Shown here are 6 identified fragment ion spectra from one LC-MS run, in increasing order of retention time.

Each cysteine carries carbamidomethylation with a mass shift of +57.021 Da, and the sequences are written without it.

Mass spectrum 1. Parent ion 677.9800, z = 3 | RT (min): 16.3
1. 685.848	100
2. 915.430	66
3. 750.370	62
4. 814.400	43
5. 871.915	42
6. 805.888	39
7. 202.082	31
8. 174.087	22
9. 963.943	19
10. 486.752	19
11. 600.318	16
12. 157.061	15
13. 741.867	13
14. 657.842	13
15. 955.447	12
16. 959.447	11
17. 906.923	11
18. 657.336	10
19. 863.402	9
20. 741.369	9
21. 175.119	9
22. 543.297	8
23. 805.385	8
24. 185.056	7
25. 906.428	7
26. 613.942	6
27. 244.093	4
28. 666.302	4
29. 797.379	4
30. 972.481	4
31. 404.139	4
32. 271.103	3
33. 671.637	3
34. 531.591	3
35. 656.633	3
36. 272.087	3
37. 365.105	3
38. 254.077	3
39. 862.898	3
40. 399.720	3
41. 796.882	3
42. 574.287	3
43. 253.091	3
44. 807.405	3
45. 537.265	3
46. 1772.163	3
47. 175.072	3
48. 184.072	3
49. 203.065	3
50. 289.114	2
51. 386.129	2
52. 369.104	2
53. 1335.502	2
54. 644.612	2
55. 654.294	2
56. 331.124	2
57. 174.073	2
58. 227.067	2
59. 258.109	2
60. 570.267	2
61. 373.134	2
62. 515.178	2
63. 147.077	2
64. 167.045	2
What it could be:
1. NSSDQEGNNISSSSGHRVR as its M+1 isotope (confidence 90%)
Bond coverage: 11 of 18
Identified fragments: 175.12 = y1 +R, 399.72 = y7++, 486.75 = y9++ +SS, 543.30 = y10++ +I, 600.32 = y11++ +N, 657.34 = y12++ +N, 685.85 = y13++ +G, 750.37 = y14++ +E, 814.40 = y15++ +Q, 871.92 = y16++ +D, 915.43 = y17++ +S, 202.08 = b2 +NS, 289.11 = b3 +S, 404.14 = b4 +D, 741.37 = y14-H2O++, 805.89 = y15-NH3++, 863.40 = y16-NH3++, 906.43 = y17-H2O++, 906.92 = y17-NH3++, 184.07 = b2-H2O, 185.06 = b2-NH3, 271.10 = b3-H2O, 272.09 = b3-NH3, 386.13 = b4-H2O, 515.18 = b5-NH3, 174.09 = a2, 671.64 = prec-H2O+++, 147.08 = int SS-CO, 157.06 = int SS-H2O, 175.07 = int SS, 203.07 = int SD, 244.09 = int DQ, 258.11 = int QE, 331.12 = int SDQ, 373.13 = int DQE, 657.84 = y12++ M+1, 741.87 = y14-H2O++ M+1

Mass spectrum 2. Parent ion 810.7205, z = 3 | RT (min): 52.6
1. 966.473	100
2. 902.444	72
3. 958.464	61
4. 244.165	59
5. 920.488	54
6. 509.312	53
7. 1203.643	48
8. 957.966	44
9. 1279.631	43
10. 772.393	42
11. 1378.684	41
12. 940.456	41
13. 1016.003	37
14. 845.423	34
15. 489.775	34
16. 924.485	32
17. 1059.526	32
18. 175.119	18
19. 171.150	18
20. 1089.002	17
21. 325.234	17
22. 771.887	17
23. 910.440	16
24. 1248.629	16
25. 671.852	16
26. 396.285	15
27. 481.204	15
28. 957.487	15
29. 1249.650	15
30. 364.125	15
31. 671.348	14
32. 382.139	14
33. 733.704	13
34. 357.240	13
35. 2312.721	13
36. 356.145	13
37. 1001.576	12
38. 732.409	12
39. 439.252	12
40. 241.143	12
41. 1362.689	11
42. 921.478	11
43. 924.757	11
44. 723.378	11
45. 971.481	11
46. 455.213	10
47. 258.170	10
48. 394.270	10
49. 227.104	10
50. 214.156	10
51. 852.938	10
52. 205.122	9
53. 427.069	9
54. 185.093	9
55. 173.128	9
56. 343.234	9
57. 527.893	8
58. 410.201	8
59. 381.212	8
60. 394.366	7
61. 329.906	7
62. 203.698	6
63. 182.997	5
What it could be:
1. (+43.01)-DGPSVQNFSNPHEPWNRLHR (confidence 90%)
Bond coverage: 9 of 19
Identified fragments: 175.12 = y1 +R, 489.78 = y7++, 671.35 = y10++ +PHE, 771.89 = y12++ +SN, 845.42 = y13++ +F, 902.44 = y14++ +N, 966.47 = y15++ +Q, 1016.00 = y16++ +V, 1059.53 = y17++ +S, 957.97 = y15-NH3++, 382.14 = b4-H2O, 481.20 = b5-H2O, 671.85 = y10++ M+1, 958.46 = y15-NH3++ M+1

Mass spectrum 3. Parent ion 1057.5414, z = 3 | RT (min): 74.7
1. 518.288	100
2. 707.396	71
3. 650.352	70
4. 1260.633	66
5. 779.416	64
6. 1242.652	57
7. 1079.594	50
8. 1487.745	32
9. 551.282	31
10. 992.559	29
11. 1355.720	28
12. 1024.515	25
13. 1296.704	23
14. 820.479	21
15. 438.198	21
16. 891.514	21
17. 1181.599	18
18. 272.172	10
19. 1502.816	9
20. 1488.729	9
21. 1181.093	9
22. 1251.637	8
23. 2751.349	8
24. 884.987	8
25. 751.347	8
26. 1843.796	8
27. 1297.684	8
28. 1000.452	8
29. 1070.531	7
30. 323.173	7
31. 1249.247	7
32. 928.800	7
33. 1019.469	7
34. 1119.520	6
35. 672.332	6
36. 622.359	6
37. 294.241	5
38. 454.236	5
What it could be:
1. VPPQDLPPTATSSSMASFLYSTALPNHAIR as its M+1 isotope (confidence 90%)
Bond coverage: 9 of 29
Identified fragments: 707.40 = y6, 820.48 = y7 +L, 891.51 = y8 +A, 992.56 = y9 +T, 1079.59 = y10 +S, 1242.65 = y11 +Y, 1355.72 = y12 +L, 1502.82 = y13 +F, 1260.63 = y24++, 650.35 = b6, 1251.64 = y24-H2O++, 622.36 = a6, 323.17 = int PPQ, 438.20 = int PPQD, 551.28 = int PPQDL

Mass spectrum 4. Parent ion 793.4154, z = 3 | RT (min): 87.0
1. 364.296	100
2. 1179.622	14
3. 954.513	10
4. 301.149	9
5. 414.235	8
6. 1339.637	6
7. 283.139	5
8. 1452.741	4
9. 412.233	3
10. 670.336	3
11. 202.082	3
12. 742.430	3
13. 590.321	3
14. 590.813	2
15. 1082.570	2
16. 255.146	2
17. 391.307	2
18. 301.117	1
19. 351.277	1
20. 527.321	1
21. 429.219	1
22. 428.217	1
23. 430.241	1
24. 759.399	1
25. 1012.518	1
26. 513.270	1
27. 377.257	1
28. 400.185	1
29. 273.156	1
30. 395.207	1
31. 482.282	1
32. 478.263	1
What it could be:
1. (+43.01)-GTVLLADNVICPGAPDFLAHVR (confidence 99%)
Bond coverage: 12 of 21
Identified fragments: 482.28 = y4, 742.43 = y6 +FL, 954.51 = y8 +PD, 513.27 = y9++ +A, 1082.57 = y10 +G, 1179.62 = y11 +P, 590.32 = y11++, 1339.64 = y12 +C, 670.34 = y12++, 1452.74 = y13 +I, 202.08 = b2 +(+43.01)-GT, 301.15 = b3 +V, 414.24 = b4 +L, 527.32 = b5 +L, 283.14 = b3-H2O, 273.16 = a3, 400.19 = int ADNV

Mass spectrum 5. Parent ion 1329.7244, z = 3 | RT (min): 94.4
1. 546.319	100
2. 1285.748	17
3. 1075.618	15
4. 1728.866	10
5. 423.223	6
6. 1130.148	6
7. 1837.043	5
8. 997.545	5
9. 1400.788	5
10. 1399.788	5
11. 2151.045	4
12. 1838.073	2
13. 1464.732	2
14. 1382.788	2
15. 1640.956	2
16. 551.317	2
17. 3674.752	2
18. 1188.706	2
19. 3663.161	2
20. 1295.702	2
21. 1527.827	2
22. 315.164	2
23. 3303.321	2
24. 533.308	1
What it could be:
1. SNLALTSPGRPPMGFTTPPLDPVLQNPLPSQLVFSGLK (confidence 90%)
Bond coverage: 11 of 37
Identified fragments: 551.32 = y5, 1075.62 = y10, 1188.71 = y11 +L, 1285.75 = y12 +P, 1399.79 = y13 +N, 1527.83 = y14 +Q, 1640.96 = y15 +L, 1837.04 = y17 +PV, 1130.15 = y21++, 315.16 = b3 +SNL, 997.55 = b10, 1728.87 = b17, 533.31 = y5-H2O, 1382.79 = y13-NH3, 1295.70 = y24-H2O++, 423.22 = int PPLD, 1400.79 = y13 M+1

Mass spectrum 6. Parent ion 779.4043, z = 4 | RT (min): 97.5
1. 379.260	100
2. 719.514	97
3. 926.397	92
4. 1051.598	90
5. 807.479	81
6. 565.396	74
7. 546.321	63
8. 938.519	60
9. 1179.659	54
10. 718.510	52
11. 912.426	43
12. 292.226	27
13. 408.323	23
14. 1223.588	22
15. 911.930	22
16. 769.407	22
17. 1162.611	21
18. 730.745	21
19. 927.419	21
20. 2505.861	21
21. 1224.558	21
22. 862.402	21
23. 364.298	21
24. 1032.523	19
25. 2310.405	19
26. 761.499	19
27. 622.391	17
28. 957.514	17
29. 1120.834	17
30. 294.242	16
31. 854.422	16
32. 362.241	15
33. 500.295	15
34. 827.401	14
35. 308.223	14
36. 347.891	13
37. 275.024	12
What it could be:
1. (+43.01)-LMDHVGTEPSIKEDQVIQLMNAIFSKK (confidence 90%)
Bond coverage: 10 of 26
Identified fragments: 362.24 = y3 +SKK, 622.39 = y5 +IF, 807.48 = y7 +NA, 938.52 = y8 +M, 1051.60 = y9 +L, 1179.66 = y10 +Q, 926.40 = b8, 1223.59 = b11 +PSI, 862.40 = b15++, 911.93 = b16++ +V, 1032.52 = b18++ +IQ, 1162.61 = y10-NH3, 912.43 = b16++ M+1

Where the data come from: The analysed material came from Homo sapiens. Recorded for this sample: strain: U2OS; treatment: hydroxyurea; time: 24 h; extract: His10-SUMO-2 conjugate purification (denaturing). Digestion: trypsin. MS/MS fragmentation: HCD.